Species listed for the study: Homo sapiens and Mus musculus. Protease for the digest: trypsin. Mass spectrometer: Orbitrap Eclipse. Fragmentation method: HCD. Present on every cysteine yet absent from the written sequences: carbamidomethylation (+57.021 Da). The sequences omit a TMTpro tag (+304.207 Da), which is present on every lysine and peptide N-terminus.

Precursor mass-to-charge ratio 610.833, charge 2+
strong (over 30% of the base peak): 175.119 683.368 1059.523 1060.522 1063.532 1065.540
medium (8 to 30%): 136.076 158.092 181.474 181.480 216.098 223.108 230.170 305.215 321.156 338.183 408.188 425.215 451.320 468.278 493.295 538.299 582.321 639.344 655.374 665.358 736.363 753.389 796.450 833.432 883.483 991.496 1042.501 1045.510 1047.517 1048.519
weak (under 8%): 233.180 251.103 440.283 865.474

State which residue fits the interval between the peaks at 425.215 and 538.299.
The spacing comes out at 113.084. That corresponds to leucine or isoleucine (L/I), residue mass 113.084.

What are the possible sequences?
YNTISYR
P(correct): 99%
Other possibilities: none

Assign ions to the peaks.
136.076	Imm-Y
158.092	y1-NH3
175.119	y1
305.215	cleaved tag
321.156	y2-NH3
338.183	y2
408.188	y3-NH3
425.215	y3
440.283	a1
468.278	b1
538.299	y4
582.321	b2
639.344	y5
655.374	a3
665.358	b3-H2O
683.368	b3
736.363	y6-NH3
753.389	y6
796.450	b4
865.474	b5-H2O
883.483	b5